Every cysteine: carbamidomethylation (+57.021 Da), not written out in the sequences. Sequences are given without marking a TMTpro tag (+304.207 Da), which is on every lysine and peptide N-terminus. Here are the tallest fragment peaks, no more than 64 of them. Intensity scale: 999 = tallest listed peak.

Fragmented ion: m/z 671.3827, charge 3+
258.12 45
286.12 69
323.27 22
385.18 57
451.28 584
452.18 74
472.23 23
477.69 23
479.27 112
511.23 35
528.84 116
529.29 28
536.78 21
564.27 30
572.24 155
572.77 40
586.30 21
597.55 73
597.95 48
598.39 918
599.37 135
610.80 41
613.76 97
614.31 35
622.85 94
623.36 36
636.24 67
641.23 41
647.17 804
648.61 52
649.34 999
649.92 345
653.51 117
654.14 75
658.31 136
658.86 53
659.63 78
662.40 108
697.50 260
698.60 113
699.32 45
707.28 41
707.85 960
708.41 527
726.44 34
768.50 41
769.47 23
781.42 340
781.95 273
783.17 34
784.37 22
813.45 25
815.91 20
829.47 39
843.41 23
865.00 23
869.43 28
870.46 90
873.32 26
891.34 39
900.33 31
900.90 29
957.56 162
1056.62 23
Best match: ADAPAVDQATAVFK
How sure: high
Modified residues: only the fixed ones | Theoretical neutral mass: 2011.1235 Da | Precursor mass error: +1.4 ppm | Intensity explained: 55% | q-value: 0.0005 | Source protein: serine-type D-Ala-D-Ala carboxypeptidase (KY5_3489c, A0A291QAI1) | Location: 423-436 | Measured neutral mass: 2011.126 Da | Stretches of unproven order: A1-V6, D7-A9
Peak assignments:
451.28 → y1
452.18 → y1 isotope
572.24 → b9++
598.39 → y2
599.37 → y2 isotope
613.76 → b10-H2O++
622.85 → b10++
649.34 → b11-H2O++
658.31 → b11++
697.50 → y3
698.60 → y3 isotope
707.85 → b12++
768.50 → y4
769.47 → y4 isotope
781.42 → b13++
829.47 → b6
869.43 → y5

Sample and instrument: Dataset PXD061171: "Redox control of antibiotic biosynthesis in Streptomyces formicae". This one is from Streptomyces formicae. Recorded for this sample: material: whole-cell biomass; medium: SFM agar; time: 5 days growth. Peptides were generated by digestion with trypsin. Instrument: Orbitrap Eclipse; fragmentation: CID. MS2 resolution: low (0.5 m/z tolerance).